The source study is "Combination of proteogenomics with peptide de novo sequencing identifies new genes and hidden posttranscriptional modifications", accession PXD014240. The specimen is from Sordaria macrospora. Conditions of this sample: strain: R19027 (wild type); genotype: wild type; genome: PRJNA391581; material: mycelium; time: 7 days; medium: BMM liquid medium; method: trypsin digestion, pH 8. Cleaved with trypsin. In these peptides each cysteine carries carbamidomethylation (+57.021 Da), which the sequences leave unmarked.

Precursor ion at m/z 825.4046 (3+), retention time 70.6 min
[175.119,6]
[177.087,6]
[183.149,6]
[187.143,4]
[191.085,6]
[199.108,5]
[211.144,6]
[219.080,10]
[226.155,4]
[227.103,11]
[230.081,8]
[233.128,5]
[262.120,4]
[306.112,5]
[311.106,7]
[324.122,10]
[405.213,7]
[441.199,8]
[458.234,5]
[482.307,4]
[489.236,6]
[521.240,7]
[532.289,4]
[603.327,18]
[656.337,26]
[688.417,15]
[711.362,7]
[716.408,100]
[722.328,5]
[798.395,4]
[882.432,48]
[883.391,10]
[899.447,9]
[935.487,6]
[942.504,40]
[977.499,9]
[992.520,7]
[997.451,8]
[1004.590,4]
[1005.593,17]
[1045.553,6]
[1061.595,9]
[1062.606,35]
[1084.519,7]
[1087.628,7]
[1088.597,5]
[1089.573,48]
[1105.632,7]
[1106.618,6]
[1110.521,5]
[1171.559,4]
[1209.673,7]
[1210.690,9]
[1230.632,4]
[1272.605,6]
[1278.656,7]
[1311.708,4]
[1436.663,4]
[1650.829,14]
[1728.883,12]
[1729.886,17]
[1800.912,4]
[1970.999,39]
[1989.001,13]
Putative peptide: RFEVALPEFPKEGIDASTYM[+15.9949]AS
Chance of being right: 90%
PTMs: oxidation on M20; Cleavages seen: 8 of 21; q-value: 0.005; Order not fixed by the main ion series: R1-V4, P7-E8, P10-D15, A16-Y19, A21-S22
Fragment ions:
[175.119,6] "none"
[177.087,6] "y2"
[183.149,6] "none"
[187.143,4] "none"
[191.085,6] "none"
[199.108,5] "none"
[211.144,6] "none"
[219.080,10] "none"
[226.155,4] "none"
[227.103,11] "none"
[230.081,8] "none"
[233.128,5] "none"
[262.120,4] "none"
[306.112,5] "y3-H2O"
[311.106,7] "none"
[324.122,10] "y3"
[405.213,7] "none"
[441.199,8] "none"
[458.234,5] "none"
[482.307,4] "none"
[489.236,6] "none"
[521.240,7] "none"
[532.289,4] "b4"
[603.327,18] "b5"
[656.337,26] "none"
[688.417,15] "a6"
[711.362,7] "none"
[716.408,100] "b6"
[722.328,5] "none"
[798.395,4] "none"
[882.432,48] "none"
[883.391,10] "none"
[899.447,9] "none"
[935.487,6] "none"
[942.504,40] "b8"
[977.499,9] "none"
[992.520,7] "none"
[997.451,8] "none"
[1004.590,4] "none"
[1005.593,17] "none"
[1045.553,6] "none"
[1061.595,9] "none"
[1062.606,35] "none"
[1084.519,7] "none"
[1087.628,7] "none"
[1088.597,5] "none"
[1089.573,48] "b9"
[1105.632,7] "none"
[1106.618,6] "none"
[1110.521,5] "none"
[1171.559,4] "none"
[1209.673,7] "none"
[1210.690,9] "none"
[1230.632,4] "none"
[1272.605,6] "none"
[1278.656,7] "none"
[1311.708,4] "none"
[1436.663,4] "none"
[1650.829,14] "none"
[1728.883,12] "b15"
[1729.886,17] "b15 isotope"
[1800.912,4] "none"
[1970.999,39] "b18-NH3"
[1989.001,13] "none"